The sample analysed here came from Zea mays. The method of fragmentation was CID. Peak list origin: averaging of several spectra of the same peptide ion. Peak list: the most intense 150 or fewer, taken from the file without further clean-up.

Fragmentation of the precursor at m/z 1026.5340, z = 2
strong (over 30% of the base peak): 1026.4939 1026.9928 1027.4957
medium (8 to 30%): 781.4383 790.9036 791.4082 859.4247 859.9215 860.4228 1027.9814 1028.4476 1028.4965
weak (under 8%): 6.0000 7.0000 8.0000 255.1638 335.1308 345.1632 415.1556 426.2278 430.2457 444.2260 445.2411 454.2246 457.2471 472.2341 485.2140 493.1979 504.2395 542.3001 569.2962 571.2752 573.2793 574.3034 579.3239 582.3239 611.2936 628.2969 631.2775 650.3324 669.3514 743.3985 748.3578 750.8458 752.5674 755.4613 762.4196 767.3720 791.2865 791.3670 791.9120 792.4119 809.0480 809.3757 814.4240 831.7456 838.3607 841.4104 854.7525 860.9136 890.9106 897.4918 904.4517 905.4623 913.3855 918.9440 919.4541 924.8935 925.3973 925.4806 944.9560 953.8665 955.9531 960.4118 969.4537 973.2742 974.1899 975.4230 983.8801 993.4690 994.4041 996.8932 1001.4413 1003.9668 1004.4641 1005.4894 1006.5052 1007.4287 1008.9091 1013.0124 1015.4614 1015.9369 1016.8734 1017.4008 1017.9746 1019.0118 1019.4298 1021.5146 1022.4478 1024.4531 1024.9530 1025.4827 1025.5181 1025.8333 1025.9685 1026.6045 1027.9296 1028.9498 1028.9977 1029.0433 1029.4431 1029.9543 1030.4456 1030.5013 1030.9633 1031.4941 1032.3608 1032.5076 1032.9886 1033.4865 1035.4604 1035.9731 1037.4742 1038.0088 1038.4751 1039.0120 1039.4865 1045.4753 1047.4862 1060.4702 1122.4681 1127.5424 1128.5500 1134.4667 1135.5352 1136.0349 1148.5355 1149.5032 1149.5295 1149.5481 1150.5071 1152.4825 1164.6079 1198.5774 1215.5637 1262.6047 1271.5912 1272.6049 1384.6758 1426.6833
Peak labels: 430.2457 y4, 743.3985 y8, 814.4240 y9, 1030.5013 y11, 1127.5424 y12, 1271.5912 y14, 1384.6758 y15, 790.9036 y17 2+, 472.2341 b5, 569.2962 b6, 781.4383 b8, 925.4806 b10, 669.3514 y7-NH3, 454.2246 b5-H2O, 650.3324 b7-H2O, 897.4918 a10, 1017.9746 prec-NH3 2+, 791.4082 y17 2+ iso1, 791.9120 y17 2+ iso2, 792.4119 y17 2+ iso3, 1031.4941 y11 iso1, 1032.5076 y11 iso2, 1272.6049 y14 iso1
Top candidate: SVDGLPVIGSPSEAGGAQPSVK 0.90
PTMs: none
Calculated monoisotopic mass: 2051.0535 Da
Share of listed intensity explained: 14%